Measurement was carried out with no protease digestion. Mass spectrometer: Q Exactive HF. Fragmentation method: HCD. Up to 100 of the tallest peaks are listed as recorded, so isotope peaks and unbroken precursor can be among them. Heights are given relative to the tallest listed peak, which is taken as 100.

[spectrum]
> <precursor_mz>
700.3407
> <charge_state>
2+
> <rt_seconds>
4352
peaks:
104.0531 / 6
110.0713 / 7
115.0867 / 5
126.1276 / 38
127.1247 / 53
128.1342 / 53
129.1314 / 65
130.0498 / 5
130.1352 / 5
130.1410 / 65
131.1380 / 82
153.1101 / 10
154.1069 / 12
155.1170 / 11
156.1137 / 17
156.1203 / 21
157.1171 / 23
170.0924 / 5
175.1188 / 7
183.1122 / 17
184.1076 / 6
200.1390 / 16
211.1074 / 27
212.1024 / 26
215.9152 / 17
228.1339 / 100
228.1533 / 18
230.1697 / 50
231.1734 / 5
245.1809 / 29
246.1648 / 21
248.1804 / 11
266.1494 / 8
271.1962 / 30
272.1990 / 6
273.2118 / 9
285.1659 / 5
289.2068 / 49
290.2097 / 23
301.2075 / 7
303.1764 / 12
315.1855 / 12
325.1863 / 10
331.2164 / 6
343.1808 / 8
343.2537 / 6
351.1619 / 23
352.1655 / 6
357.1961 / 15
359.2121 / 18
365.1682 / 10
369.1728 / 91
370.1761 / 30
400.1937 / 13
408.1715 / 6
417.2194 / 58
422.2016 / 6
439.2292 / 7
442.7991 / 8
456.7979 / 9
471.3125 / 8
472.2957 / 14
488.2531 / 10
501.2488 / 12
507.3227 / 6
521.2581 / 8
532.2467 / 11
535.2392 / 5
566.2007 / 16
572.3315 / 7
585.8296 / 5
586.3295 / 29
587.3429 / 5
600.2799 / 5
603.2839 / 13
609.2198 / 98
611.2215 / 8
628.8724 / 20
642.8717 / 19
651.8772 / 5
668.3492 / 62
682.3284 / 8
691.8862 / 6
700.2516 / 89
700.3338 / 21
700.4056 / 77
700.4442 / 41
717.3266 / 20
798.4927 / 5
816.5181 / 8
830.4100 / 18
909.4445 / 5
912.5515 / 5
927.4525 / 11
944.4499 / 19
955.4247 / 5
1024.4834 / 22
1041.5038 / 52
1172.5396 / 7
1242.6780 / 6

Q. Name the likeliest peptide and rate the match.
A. LNMPNLNADQRN
Confidence in the match: 99%

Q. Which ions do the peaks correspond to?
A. 104.0531 Imm-M; 200.1390 a2; 211.1074 b2-NH3; 228.1339 b2; 325.1863 PNL internal; 400.1937 y3-NH3; 417.2194 y3; 439.2292 PNLN internal; 521.2581 y9^2+; 532.2467 y4; 603.2839 y5; 717.3266 y6; 830.4100 y7; 944.4499 y8; 1024.4834 y9-NH3; 1041.5038 y9; 1172.5396 y10

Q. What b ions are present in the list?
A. b2.

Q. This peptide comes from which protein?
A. Immunoglobulin G-binding protein A (spa, P38507, Staphylococcus aureus), residues 51 to 62.

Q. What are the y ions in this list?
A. y3, y4, y5, y6, y7, y8, y9 and y10.

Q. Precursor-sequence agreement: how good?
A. With a calculated m/z of 700.3410, the error comes to -0.4 ppm.